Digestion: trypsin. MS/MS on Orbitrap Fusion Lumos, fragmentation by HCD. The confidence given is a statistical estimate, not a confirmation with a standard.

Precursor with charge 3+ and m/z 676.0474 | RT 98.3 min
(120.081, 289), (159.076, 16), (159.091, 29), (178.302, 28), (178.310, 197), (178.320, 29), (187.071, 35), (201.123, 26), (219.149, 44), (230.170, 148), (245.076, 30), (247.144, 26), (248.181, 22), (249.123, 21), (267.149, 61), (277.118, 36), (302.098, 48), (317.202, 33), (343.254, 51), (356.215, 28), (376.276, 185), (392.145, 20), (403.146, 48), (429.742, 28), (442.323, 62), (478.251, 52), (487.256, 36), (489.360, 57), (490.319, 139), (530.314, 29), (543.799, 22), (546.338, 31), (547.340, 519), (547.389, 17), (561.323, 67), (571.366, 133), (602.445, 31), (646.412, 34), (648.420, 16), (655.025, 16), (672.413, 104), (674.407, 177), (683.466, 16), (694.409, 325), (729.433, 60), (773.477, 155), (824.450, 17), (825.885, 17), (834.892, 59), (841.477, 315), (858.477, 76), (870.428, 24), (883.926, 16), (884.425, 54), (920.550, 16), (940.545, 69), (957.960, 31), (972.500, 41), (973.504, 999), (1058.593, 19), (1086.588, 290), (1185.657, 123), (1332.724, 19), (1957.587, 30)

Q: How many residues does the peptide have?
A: A total of 14 residues.

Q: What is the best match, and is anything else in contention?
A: [TMT6plex]-IVETGEDIVFFGNK[TMT6plex]
ID confidence: 0.99

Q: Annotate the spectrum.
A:
| m/z | ion |
|---|---|
| 973.50 | b7 |
| 547.34 | y3 |
| 694.41 | y4 |
| 841.48 | y5 |
| 1086.59 | b8 |
| 120.08 | Imm-F |
| 376.28 | y1 |
| 230.17 | intact tag |
| 490.32 | y2 |
| 571.37 | b3 |
| 1185.66 | b9 |
| 672.41 | b4 |
| 858.48 | b6 |
| 940.55 | y6 |
| 442.32 | b2 |
| 729.43 | b5 |
| 343.25 | b1 |
| 403.15 | TGED internal |
| 302.10 | GED internal |
| 219.15 | VF-28 internal |
| 187.07 | GE internal |
| 245.08 | ED internal |
| 530.31 | y3-17 |
| 247.14 | VF internal |
| 1332.72 | b10 |
| 1058.59 | a8 |
| 824.45 | y5-17 |
| 159.08 | TG internal |

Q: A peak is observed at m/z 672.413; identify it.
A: The peak at m/z 672.413 is b4: the first 4 residues (IVET), charge 1+.

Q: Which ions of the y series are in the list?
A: y1, y2, y3, y4, y5 and y6.

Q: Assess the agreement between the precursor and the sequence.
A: With a calculated m/z of 676.0469, the error comes to +0.8 ppm.

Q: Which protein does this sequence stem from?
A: Protein kinase domain-containing protein (AN1_LOCUS6378, A0A654EQ67), residues 175 to 188; number of other genes with the same peptide: 10.